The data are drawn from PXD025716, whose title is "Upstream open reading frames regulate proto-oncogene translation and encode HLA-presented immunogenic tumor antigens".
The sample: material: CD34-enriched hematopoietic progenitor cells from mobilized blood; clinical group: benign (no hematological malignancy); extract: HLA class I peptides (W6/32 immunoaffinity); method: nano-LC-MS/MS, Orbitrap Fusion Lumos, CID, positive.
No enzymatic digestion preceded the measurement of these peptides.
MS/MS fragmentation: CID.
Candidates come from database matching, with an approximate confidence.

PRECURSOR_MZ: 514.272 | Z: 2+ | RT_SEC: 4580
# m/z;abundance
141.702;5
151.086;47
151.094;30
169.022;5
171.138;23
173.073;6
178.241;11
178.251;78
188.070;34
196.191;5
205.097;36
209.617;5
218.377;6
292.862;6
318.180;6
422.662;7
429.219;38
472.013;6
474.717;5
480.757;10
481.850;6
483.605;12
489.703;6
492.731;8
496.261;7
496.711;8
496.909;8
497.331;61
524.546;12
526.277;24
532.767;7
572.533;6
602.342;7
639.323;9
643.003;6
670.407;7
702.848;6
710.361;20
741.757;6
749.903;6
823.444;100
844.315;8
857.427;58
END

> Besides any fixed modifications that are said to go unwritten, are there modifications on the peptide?
Negative.

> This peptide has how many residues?
Its length is 9 residues.

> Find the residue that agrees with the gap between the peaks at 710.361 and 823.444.
Spacing 113.083 -> leucine or isoleucine (L/I), residue mass 113.084.

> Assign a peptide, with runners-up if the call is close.
GLFAHPSLW
Conf.: 99%

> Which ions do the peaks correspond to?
{"205.097": "y1", "318.180": "b3", "429.219": "y7²⁺", "526.277": "b5", "639.323": "y5", "710.361": "b7", "823.444": "b8", "857.427": "y7"}

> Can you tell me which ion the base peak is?
m/z 823.444 = b8; the first 8 residues (GLFAHPSL), charge 1+.

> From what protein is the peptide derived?
Nuclear pore complex protein Nup85 (NUP85, Q9BW27), residues 409 to 417.

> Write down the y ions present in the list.
y1, y5 and y7.

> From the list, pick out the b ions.
b3, b5, b7 and b8.